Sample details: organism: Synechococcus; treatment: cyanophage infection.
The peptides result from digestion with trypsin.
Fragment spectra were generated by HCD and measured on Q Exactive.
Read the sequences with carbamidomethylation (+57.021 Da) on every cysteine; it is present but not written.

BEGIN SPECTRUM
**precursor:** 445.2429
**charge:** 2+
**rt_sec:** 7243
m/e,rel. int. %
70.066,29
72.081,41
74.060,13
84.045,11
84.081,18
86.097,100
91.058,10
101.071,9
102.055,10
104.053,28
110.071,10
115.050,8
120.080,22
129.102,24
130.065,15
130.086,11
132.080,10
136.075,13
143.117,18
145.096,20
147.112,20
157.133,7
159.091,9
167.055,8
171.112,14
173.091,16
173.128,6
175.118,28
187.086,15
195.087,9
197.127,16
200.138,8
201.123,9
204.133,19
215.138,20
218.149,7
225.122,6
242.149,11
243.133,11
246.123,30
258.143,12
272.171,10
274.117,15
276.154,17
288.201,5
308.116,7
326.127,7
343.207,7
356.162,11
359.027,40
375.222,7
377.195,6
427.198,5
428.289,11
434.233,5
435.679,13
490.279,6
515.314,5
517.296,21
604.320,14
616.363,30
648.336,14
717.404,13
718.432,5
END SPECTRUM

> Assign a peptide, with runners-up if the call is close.
SWTSPLAK (99%)

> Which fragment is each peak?
70.066: immonium P
74.060: immonium T
84.081: immonium K-NH3
86.097: immonium L/I
129.102: y1-H2O
130.086: y1-NH3
147.112: y1
159.091: immonium W
200.138: y2-H2O
201.123: y2-NH3
218.149: y2
246.123: a2
274.117: b2
428.289: y4
515.314: y5
616.363: y6

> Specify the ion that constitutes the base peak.
Ion immonium L/I is the peak at m/z 86.097: the immonium ion of leucine or isoleucine.

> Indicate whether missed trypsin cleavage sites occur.
It has none.